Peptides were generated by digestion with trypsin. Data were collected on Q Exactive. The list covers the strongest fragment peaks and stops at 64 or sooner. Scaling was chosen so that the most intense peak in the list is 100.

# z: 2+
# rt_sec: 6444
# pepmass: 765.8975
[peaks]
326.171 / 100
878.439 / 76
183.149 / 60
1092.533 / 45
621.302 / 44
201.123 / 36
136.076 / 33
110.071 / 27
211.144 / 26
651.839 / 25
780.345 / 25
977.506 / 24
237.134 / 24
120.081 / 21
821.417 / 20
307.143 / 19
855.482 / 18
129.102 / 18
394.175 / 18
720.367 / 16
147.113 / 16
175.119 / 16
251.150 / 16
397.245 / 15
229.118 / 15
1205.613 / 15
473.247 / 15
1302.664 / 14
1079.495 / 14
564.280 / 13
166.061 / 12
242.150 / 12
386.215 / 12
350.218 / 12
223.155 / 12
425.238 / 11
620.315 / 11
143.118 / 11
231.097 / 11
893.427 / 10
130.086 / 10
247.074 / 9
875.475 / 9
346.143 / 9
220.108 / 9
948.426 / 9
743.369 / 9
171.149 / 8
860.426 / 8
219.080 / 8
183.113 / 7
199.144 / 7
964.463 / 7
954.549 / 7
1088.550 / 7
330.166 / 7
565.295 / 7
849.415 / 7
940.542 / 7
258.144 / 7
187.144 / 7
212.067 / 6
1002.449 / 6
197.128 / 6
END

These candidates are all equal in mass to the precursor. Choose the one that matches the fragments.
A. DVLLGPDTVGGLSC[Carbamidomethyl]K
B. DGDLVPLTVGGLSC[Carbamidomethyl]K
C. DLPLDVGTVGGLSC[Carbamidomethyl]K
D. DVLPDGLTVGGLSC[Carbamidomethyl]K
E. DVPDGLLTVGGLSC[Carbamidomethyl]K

Pick C, DLPLDVGTVGGLSC[Carbamidomethyl]K.

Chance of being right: 99%
Labelled peaks: 129.102 (y1-H2O), 130.086 (y1-NH3), 147.113 (y1), 183.149 (LP-CO internal), 201.123 (a2), 211.144 (LP internal), 229.118 (b2), 258.144 (VGT internal), 307.143 (y2), 326.171 (b3), 394.175 (y3), 425.238 (PLDV internal), 564.280 (y5), 621.302 (y6), 651.839 (y13++), 720.367 (y7), 821.417 (y8), 860.426 (y9-H2O), 878.439 (y9), 977.506 (y10), 1092.533 (y11), 1205.613 (y12), 1302.664 (y13)